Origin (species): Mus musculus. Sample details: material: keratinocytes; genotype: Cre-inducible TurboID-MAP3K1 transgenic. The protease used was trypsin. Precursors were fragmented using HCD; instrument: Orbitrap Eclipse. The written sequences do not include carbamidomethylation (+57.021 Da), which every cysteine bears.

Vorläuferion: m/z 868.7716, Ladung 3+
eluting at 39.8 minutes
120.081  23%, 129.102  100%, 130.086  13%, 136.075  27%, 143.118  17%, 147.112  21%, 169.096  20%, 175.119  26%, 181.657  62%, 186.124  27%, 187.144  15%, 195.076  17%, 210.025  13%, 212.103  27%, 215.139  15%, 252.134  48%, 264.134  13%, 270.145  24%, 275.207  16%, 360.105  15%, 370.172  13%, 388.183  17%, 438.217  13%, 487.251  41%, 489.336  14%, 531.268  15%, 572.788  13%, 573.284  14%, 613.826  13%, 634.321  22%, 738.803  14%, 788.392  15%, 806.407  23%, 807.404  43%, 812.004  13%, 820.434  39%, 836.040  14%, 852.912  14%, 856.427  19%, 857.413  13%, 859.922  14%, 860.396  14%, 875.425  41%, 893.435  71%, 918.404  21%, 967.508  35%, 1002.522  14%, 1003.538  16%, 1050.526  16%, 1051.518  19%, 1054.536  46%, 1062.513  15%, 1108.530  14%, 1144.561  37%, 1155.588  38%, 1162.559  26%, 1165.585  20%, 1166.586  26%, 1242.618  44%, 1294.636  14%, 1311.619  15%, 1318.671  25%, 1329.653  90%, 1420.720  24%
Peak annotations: 120.08 immonium F, 129.10 y1-H2O, 130.09 y1-NH3, 147.11 y1, 169.10 int. PA, 186.12 int. GK, 187.14 int. TI-CO, 215.14 int. TI, 252.13 int. PAT-H2O, 270.15 int. PAT, 275.21 y2, 370.17 b4-H2O, 388.18 b4, 438.22 b9-H2O²⁺, 487.25 b5, 489.34 y4, 531.27 b11²⁺, 572.79 b12-H2O²⁺, 573.28 b12-H2O²⁺ iso1, 634.32 b6, 788.39 b8-H2O, 806.41 b8, 820.43 y7, 875.43 b9-H2O, 893.44 b9, 967.51 y8, 1050.53 y20-H2O²⁺, 1054.54 y9, 1144.56 b12-H2O, 1155.59 y10, 1162.56 b12, 1242.62 y11, 1329.65 y12
Match: DSGKVFTASPATISSTSFSEDTLKK, 99%
Theoretical neutral mass: 2603.2966 Da | Error: -1.4 ppm | Matched intensity: 62% | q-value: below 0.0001 | Order not shown by the fragments: D1-K4, T7-A8, P10-A11, S19-D21, T22-L23